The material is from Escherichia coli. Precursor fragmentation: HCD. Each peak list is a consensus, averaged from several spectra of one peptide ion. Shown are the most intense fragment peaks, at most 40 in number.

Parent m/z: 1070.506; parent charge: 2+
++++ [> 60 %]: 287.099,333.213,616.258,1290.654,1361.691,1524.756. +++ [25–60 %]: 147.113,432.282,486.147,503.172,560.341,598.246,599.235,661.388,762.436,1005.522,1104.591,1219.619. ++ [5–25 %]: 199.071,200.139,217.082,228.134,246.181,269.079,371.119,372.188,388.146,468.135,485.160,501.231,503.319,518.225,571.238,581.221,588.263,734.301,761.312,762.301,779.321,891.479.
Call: DTN(+0.98)GNLYAADVNETTGAVSVK
How sure: 0.70
Close rivals: DTNGN(+0.98)LYAADVNETTGAVSVK (prob. 0.25)
Protein's organism: Escherichia coli
Ions assigned for the leading candidate: 147.113 (y1), 246.181 (y2), 333.213 (y3), 432.282 (y4), 503.319 (y5), 560.341 (y6), 661.388 (y7), 762.436 (y8), 891.479 (y9), 1005.522 (y10), 1104.591 (y11), 1219.619 (y12), 1290.654 (y13), 1361.691 (y14), 1524.756 (y15), 217.082 (b2), 503.172 (b5), 616.258 (b6), 779.321 (b7), 199.071 (b2-H2O), 371.119 (b4-H2O), 485.160 (b5-H2O), 486.147 (b5-NH3), 598.246 (b6-H2O), 599.235 (b6-NH3), 761.312 (b7-H2O), 762.301 (b7-NH3), 588.263 (a6), 200.139 (int. NL-CO), 228.134 (int. NL), 287.099 (int. N(+0.98)GN), 388.146 (int. TN(+0.98)GN)